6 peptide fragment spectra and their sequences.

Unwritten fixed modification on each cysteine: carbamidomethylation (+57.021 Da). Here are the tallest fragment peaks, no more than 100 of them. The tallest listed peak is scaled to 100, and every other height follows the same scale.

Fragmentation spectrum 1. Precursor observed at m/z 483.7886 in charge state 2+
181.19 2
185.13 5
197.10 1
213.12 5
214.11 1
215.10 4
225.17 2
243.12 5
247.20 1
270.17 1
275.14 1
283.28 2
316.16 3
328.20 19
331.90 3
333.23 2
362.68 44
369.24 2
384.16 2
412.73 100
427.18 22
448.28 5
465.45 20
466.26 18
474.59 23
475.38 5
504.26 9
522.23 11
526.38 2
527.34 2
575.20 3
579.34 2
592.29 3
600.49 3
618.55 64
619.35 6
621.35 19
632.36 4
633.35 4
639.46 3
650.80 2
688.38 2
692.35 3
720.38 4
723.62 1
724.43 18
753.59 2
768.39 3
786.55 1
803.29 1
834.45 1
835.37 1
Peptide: ELPTVVFR(+6.02)
Match confidence: 99%
Modified residues: a heavy SILAC label on R8
Formula: C39[13C]6H73N11O12
Calculated monoisotopic mass: 965.5641 Da
Precursor error: -1.5 ppm
Organism: Homo sapiens
Peaks accounted for: 181.19: y1 | 215.10: a2 | 243.12: b2 | 328.20: y2 | 362.68: y6++ | 427.18: y3 | 474.59: p-H2O++ | 522.23: b5-H2O | 526.38: y4 | 621.35: b6-H2O | 639.46: b6 | 724.43: y6 | 768.39: b7-H2O

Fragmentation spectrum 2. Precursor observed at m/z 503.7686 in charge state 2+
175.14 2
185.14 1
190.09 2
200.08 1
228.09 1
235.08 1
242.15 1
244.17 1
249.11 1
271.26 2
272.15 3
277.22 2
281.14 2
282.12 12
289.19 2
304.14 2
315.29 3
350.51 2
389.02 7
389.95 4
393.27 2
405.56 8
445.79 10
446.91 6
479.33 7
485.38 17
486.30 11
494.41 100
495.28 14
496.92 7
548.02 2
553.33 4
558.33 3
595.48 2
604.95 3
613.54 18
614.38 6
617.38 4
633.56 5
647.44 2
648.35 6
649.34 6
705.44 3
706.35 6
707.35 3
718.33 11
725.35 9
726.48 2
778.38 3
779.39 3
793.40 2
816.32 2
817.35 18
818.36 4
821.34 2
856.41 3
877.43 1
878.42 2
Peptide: GK(+4.03)VCFEMK(+4.03)
Match confidence: 99%
Modified residues: a SILAC label on K2 and a SILAC label on K8
Formula: C43H63[2H]8N11O12S2
Calculated monoisotopic mass: 1005.5227 Da
Precursor error: -0.1 ppm
Organism: Homo sapiens
Peaks accounted for: 190.09: b2 | 271.26: b3-H2O | 272.15: b3-NH3 | 282.12: y2 | 289.19: b3 | 393.27: y3-H2O | 494.41: p-H2O++ | 558.33: y4 | 718.33: y5 | 725.35: b6 | 726.48: b6 M+1 | 817.35: y6 | 818.36: y6 M+1 | 856.41: b7

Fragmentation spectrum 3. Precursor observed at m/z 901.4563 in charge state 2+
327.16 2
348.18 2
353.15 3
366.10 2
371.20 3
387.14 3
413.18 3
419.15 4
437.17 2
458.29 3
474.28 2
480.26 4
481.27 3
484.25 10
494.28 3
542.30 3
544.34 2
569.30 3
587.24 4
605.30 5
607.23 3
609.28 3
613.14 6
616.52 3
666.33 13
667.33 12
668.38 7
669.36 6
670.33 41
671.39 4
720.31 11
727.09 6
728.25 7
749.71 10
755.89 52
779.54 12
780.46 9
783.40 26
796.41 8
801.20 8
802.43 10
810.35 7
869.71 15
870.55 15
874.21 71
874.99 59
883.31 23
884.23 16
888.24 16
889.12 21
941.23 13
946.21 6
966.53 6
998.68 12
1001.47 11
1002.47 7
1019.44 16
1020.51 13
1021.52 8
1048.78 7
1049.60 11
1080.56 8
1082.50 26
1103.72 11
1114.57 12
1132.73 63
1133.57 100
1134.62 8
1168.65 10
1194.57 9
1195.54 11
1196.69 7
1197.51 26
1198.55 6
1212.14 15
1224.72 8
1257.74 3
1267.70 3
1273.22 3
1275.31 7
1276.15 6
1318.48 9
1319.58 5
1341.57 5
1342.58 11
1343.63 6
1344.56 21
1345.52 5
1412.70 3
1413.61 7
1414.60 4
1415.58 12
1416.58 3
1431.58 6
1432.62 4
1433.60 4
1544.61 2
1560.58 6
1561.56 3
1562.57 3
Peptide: LSGEAFDWLLGEIESK(+8.01)
Match confidence: 99%
Modified residues: a heavy SILAC label on K16
Formula: C76[13C]6H124N16[15N]2O27
Calculated monoisotopic mass: 1800.9025 Da
Precursor error: -2.5 ppm
Organism: Homo sapiens
Peaks accounted for: 353.15: y3-H2O | 371.20: y3 | 387.14: b4 | 458.29: b5 | 484.25: y4 | 587.24: b6-H2O | 605.30: b6 | 613.14: y5 | 670.33: y6 | 671.39: y6 M+1 | 720.31: b7 | 783.40: y7 | 888.24: b8-H2O | 1001.47: b9-H2O | 1002.47: b9-H2O M+1 | 1019.44: b9 | 1020.51: b9 M+1 | 1082.50: y9 | 1114.57: b10-H2O | 1132.73: b10 | 1197.51: y10 | 1198.55: y10 M+1 | 1318.48: b12 | 1319.58: b12 M+1 | 1344.56: y11 | 1345.52: y11 M+1 | 1413.61: b13-H2O | 1414.60: b13-H2O M+1 | 1415.58: y12 | 1416.58: y12 M+1 | 1431.58: b13 | 1432.62: b13 M+1 | 1544.61: y13 | 1560.58: b14 | 1561.56: b14 M+1

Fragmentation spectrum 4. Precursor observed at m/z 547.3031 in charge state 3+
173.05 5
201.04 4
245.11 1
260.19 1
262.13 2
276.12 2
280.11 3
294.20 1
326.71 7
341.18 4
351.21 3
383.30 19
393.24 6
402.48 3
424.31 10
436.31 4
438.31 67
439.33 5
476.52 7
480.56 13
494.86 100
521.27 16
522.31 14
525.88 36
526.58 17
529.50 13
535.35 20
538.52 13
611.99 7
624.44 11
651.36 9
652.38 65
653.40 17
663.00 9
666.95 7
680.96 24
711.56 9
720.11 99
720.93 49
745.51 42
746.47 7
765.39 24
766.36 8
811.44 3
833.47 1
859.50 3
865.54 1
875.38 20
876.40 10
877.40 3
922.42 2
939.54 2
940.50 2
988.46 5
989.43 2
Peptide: NVHLAPGWLMQLEK(+4.03)
Match confidence: 99%
Modified residues: a SILAC label on K14
Formula: C75H114[2H]4N20O19S
Calculated monoisotopic mass: 1638.8854 Da
Precursor error: +1.3 ppm
Organism: Homo sapiens
Peaks accounted for: 280.11: y2 | 326.71: y5++ | 351.21: b3 | 383.30: y6++ | 393.24: y3 | 436.31: a4 | 438.31: b8++ | 494.86: b9++ | 521.27: y4 | 535.35: b5 | 624.44: b11++ | 652.38: y5 | 653.40: y5 M+1 | 680.96: b12++ | 745.51: b13++ | 765.39: y6 | 766.36: y6 M+1 | 875.38: b8 | 876.40: b8 M+1 | 988.46: b9 | 989.43: b9 M+1

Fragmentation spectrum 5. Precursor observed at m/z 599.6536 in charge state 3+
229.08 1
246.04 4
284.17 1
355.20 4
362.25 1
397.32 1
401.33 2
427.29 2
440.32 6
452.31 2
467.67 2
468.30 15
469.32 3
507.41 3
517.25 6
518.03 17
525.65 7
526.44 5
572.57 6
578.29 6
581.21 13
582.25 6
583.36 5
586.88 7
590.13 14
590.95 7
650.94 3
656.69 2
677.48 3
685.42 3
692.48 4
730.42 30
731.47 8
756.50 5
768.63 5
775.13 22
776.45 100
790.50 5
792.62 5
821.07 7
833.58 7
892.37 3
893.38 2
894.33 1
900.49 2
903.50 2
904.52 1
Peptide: MNPAAFDFLLQR(+10.01)VEK(+8.01)
Match confidence: 99%
Modified residues: a heavy SILAC label on R12 and a heavy SILAC label on K15
Formula: C69[13C]12H127N15[15N]6O22S
Calculated monoisotopic mass: 1795.9410 Da
Precursor error: -1.1 ppm
Organism: Homo sapiens
Peaks accounted for: 246.04: b2 | 468.30: b5-NH3 | 469.32: b5-NH3 M+1 | 518.03: y13+++ | 677.48: y5 | 692.48: y11++ | 776.45: y13++ | 790.50: y6 | 833.58: y14++

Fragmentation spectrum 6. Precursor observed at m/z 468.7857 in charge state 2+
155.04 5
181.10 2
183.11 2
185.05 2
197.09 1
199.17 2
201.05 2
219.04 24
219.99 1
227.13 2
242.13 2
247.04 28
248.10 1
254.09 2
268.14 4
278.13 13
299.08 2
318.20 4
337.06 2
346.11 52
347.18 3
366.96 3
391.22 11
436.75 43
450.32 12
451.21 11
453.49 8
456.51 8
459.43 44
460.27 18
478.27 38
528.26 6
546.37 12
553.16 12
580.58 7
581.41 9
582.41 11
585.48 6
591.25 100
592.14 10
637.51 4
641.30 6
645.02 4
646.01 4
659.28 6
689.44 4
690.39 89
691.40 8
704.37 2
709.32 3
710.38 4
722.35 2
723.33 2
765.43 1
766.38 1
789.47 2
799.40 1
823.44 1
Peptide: M(+15.99)VVLSLPR(+6.02)
Match confidence: 99%
Modified residues: oxidation on M1 and a heavy SILAC label on R8
Formula: C35[13C]6H75N11O11S
Calculated monoisotopic mass: 935.5570 Da
Precursor error: -0.1 ppm
Organism: Homo sapiens
Peaks accounted for: 181.10: y1 | 219.04: a2 | 247.04: b2 | 278.13: y2 | 318.20: a3 | 346.11: b3 | 391.22: y3 | 459.43: p-H2O++ | 478.27: y4 | 528.26: b5-H2O | 546.37: b5 | 591.25: y5 | 592.14: y5 M+1 | 641.30: b6-H2O | 659.28: b6 | 690.39: y6 | 691.40: y6 M+1 | 789.47: y7

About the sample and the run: Derived from Homo sapiens. Protease for the digest: trypsin. The spectra were recorded on LTQ Orbitrap Velos. The fragment scans are low resolution (about ±0.5 m/z).